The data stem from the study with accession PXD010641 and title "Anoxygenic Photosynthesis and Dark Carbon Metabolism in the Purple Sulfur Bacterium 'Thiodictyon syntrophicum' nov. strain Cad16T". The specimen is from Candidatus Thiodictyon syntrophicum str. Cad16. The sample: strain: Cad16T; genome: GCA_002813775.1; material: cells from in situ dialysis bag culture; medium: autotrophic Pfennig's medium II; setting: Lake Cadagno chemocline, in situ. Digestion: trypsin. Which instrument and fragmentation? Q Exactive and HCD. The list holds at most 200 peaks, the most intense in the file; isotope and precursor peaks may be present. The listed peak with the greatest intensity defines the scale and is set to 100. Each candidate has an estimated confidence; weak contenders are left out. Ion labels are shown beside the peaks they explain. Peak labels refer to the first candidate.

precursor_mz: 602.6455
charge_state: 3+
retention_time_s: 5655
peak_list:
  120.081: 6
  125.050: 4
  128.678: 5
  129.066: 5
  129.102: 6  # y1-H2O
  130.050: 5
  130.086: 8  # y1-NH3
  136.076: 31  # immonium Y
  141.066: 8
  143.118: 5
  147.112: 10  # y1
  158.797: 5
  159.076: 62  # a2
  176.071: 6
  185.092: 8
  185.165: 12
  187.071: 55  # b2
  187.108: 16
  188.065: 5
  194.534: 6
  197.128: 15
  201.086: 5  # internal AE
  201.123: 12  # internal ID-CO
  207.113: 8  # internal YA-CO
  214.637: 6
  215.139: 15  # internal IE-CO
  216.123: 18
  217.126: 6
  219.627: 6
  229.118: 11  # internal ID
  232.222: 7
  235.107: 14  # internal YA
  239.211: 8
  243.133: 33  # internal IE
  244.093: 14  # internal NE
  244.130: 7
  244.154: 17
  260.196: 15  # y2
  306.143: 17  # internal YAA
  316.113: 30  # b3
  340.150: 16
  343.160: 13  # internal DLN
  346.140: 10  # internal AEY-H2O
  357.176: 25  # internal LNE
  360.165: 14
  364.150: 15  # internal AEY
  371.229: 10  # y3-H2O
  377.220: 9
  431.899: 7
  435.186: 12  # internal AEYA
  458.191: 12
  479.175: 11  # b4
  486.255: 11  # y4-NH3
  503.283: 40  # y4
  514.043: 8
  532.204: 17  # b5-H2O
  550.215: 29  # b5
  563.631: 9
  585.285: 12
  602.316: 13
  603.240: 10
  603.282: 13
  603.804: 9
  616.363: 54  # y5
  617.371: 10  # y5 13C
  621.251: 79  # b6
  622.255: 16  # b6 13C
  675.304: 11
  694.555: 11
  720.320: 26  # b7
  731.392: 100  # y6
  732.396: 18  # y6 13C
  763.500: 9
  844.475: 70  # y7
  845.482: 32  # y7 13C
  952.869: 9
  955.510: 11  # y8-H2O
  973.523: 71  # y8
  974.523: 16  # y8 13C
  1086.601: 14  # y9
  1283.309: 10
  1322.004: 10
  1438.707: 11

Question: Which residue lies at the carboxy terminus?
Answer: The residue is lysine (K).

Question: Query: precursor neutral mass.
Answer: Result 1804.915 Da; calc: (m/z − 1.00728) × 3.

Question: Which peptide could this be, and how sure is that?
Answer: DAEYAAVIEIDLNELK 0.99

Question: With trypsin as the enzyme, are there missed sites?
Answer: No.